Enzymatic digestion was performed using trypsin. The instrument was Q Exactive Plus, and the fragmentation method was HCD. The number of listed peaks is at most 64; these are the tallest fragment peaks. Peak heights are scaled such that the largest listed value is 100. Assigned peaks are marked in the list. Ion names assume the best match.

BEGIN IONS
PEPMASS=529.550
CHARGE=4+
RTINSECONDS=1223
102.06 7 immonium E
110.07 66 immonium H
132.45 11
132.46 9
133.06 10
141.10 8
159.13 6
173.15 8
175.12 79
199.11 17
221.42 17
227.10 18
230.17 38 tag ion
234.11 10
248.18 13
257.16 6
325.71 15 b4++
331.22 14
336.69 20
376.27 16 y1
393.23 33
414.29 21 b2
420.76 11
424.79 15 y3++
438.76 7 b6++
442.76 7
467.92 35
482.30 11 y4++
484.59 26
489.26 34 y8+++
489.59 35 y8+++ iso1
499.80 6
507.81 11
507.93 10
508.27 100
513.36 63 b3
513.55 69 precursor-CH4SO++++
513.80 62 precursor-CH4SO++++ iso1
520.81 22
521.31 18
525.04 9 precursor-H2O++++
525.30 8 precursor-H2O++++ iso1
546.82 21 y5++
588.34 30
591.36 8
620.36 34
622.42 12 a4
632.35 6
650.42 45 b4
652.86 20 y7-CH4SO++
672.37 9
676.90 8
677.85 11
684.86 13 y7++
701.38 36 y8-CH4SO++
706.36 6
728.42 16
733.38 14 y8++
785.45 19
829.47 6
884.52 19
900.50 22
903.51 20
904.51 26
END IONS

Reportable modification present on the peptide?
Yes. The peptide carries the following: a TMT 6/10/11-plex tag on the N-terminus, oxidation on M7, a TMT 6/10/11-plex tag on K10 and a TMT 6/10/11-plex tag on K12.

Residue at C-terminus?
The residue is lysine (K).

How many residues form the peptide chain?
12 residues.

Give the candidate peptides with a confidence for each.
(tmt)-IAVHPEM(ox)EDK(tmt)DK(tmt), confident, 99%

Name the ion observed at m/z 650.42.
The peak at m/z 650.42 is the ion b4, which here means the first 4 residues (IAVH), charge 1+.

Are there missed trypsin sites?
It contains 1, located after K10.

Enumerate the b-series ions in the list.
b2, b3, b4 and b6.